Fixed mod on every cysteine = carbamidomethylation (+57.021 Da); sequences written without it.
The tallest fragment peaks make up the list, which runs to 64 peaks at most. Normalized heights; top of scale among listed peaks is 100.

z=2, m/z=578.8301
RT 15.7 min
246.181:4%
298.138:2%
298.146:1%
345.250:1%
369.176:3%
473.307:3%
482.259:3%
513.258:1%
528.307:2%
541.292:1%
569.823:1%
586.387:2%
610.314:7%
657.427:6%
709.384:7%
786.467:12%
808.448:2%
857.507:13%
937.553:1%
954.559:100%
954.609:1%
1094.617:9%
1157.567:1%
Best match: TTPAEALQVVK (very strong)
Modified residues: none
Theoretical neutral mass: 1155.6499 Da
Mass error: -3.7 ppm
Matched intensity: 87%
Bond coverage: 9 of 10
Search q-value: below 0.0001
From protein: Thioredoxin domain (Amuc_0147, B2ULU7)
Position in protein: 230-240
Stretches of unproven order: V10-K11
Ions assigned: 954.56 -> y9, 857.51 -> y8, 786.47 -> y7, 610.31 -> internal PAEALQ, 657.43 -> y6, 246.18 -> y2, 482.26 -> internal PAEAL, 473.31 -> y4, 369.18 -> internal PAEA, 528.31 -> y10++, 586.39 -> y5, 298.14 -> internal PAE, 569.82 -> prec-H2O++, 345.25 -> y3

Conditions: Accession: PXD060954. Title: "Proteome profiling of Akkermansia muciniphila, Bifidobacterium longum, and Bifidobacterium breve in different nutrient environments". Taxon: Akkermansia muciniphila ATCC BAA-835. The sample: strain: ATCC BAA-835; treatment: monoculture; medium: BHI base medium; material: cell pellet; time: 24 h. Protein digestion was performed with trypsin. Which instrument? timsTOF Pro.